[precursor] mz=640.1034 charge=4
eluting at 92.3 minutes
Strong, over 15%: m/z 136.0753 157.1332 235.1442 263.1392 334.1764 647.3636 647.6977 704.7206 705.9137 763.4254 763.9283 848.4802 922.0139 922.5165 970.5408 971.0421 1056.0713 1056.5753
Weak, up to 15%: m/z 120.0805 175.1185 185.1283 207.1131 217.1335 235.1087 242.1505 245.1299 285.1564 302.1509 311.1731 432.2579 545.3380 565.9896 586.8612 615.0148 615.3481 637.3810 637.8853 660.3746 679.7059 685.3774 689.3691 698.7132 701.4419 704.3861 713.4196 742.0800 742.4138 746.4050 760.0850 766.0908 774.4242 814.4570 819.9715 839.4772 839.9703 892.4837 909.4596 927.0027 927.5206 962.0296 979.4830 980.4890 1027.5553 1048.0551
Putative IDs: {"VYAIGNPFGLDHTLTTGVISGLRR": 0.99}
PTMs: none | Formula: C115H185N33O33 | Calculated monoisotopic mass: 2556.3813 Da | Precursor mass error: +1.3 ppm | Matched intensity: 89% | Bonds covered: 14 of 23 | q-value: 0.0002 | Protein match: Protease Do-like 1 (KIW84_011471, A0A9D5GUQ2) | Position in protein: 230-253 | Species: Pisum sativum | Neutral mass: 2556.384 Da
Fragment matches: {"120.08": "F immonium", "136.08": "Y immonium", "157.13": "int(AI-CO)", "175.12": "y1", "185.13": "int(AI)", "207.11": "int(YA-CO)", "235.11": "int(YA)", "235.14": "a2", "242.15": "int(AIG)", "245.13": "b2-H2O", "263.14": "b2", "285.16": "int(IGN)", "302.15": "int(PFG)", "334.18": "b3", "565.99": "y16^3+", "586.86": "y11^2+", "615.01": "y17^3+", "615.35": "y17^3+ iso1", "637.38": "y12^2+", "637.89": "y12^2+ iso1", "647.36": "y18^3+", "647.70": "y18^3+ iso1", "685.38": "y19^3+", "701.44": "y6", "704.39": "y20^3+", "704.72": "y20^3+ iso1", "705.91": "y13^2+", "742.08": "y21^3+", "742.41": "y21^3+ iso1", "763.43": "y14^2+", "763.93": "y14^2+ iso1", "819.97": "y15^2+", "839.48": "y16-H2O^2+", "839.97": "y16-NH3^2+", "848.48": "y16^2+", "922.01": "y17^2+", "922.52": "y17^2+ iso1", "962.03": "y18-NH3^2+", "970.54": "y18^2+", "971.04": "y18^2+ iso1", "1027.56": "y19^2+", "1056.07": "y20^2+", "1056.58": "y20^2+ iso1"}

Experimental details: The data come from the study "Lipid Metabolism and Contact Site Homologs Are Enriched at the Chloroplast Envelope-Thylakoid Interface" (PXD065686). The sample was obtained from Lathyrus oleraceus. Conditions of this sample: material: chloroplast membrane fraction; extract: sucrose gradient membrane fraction, in-gel tryptic digest. Digestion protease: trypsin. The spectra were recorded on Orbitrap Eclipse.